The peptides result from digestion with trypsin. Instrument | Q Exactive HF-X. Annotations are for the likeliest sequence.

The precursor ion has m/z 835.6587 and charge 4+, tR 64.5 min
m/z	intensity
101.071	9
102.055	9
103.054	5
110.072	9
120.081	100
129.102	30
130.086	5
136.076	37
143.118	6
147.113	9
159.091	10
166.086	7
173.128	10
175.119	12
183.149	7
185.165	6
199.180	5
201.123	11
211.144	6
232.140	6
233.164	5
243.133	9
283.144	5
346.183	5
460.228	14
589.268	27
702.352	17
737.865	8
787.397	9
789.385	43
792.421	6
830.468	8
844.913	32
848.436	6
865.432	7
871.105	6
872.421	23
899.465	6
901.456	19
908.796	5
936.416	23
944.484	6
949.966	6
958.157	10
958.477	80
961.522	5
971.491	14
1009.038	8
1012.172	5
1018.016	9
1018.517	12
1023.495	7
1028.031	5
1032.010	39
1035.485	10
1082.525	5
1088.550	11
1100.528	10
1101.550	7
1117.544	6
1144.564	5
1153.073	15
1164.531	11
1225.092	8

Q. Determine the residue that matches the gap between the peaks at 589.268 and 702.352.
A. They sit 113.084 apart, and that matches leucine or isoleucine (L/I) (residue mass 113.084).

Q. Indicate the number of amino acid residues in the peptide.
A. The peptide is 29 residues long.

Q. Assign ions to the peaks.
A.
175.12,y1
232.14,y2
346.18,y3
460.23,y4
589.27,y5
702.35,y6
789.39,y7
936.42,y8
1035.49,y9
1164.53,y10
848.44,b7
961.52,b8
737.87,b13^2
787.40,b14^2
844.91,b15^2
901.46,b16^2
958.48,b17^2
1032.01,b18^2
1088.55,b19^2
1153.07,b20^2
872.42,y8-CH4SO
971.49,y9-CH4SO
1100.53,y10-CH4SO
949.97,b17-NH3^2
1023.50,b18-NH3^2
1144.56,b20-NH3^2
173.13,int(SL-CO)
183.15,int(PL-CO)
201.12,int(SL)
211.14,int(PL)
243.13,int(LE)
102.06,immonium E
110.07,immonium H
120.08,immonium F
136.08,immonium Y

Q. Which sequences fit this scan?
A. GRFPLYNLGFGHDVDLNFLEVM[Oxidation]SLENNGR
Match confidence: 99%
Alternative assignments: none in contention

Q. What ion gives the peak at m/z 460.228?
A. m/z 460.228 is labelled y4, which refers to the last 4 residues (NNGR), charge 1+.

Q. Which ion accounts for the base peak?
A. The peak at m/z 120.081 is the ion immonium F, which here means the immonium ion of phenylalanine.